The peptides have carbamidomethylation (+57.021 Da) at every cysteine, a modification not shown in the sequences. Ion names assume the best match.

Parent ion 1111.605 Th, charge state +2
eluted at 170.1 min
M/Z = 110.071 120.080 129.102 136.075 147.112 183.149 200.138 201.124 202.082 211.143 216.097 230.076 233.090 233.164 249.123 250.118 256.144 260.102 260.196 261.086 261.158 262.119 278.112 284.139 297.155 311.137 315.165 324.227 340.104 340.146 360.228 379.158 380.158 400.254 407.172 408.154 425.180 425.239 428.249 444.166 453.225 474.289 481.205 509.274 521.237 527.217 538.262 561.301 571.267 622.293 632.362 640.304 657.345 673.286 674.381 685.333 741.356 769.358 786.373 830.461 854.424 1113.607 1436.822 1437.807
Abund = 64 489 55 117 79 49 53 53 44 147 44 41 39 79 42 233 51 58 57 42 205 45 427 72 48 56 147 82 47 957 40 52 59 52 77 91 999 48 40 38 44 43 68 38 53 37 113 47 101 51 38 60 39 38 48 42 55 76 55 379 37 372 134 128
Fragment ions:
147.112	y1
260.196	y2
474.289	y4
632.362	y6
830.461	y8
1113.607	y11
1436.822	y14
278.112	b2
425.180	b3
538.262	b4
685.333	b5
786.373	b6
129.102	y1-H2O
260.102	b2-H2O
261.086	b2-NH3
407.172	b3-H2O
408.154	b3-NH3
521.237	b4-NH3
769.358	b6-NH3
250.118	a2
183.149	internal PL-CO
201.124	internal TV
211.143	internal PL
233.164	internal FL-CO
249.123	internal FT
261.158	internal FL
311.137	internal YF
324.227	internal PLL
509.274	internal FLFT
571.267	internal PTGTVD
120.080	Imm-F
136.075	Imm-Y
Possible identities:
#1 NYFLFTPLLPSVPTGTVDLK 99%
Chemical formula: C107H164N22O29 | Calculated mass: 2221.2035 Da | Share of listed intensity explained: 65% | Bonds covered: 11 of 19 | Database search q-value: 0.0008 | Protein: NADH:ubiquinone reductase (non-electrogenic) (DASC09_038460, A0AAV5QP78) | Residues: 126-145 | Measured neutral mass: 2221.195 Da

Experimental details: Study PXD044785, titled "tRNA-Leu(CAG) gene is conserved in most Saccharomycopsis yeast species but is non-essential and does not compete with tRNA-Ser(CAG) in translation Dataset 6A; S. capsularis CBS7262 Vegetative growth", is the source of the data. Derived from Saccharomycopsis capsularis. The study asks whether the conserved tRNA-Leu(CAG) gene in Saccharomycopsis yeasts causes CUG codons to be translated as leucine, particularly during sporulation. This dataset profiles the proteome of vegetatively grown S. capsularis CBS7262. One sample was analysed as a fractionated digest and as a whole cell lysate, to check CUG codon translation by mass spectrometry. Recorded for this sample: strain: CBS7262; material: cells; time: vegetative growth, 3 days; medium: YPD agar. The digesting enzyme was trypsin. Instrument: Q Exactive (fragmentation by HCD).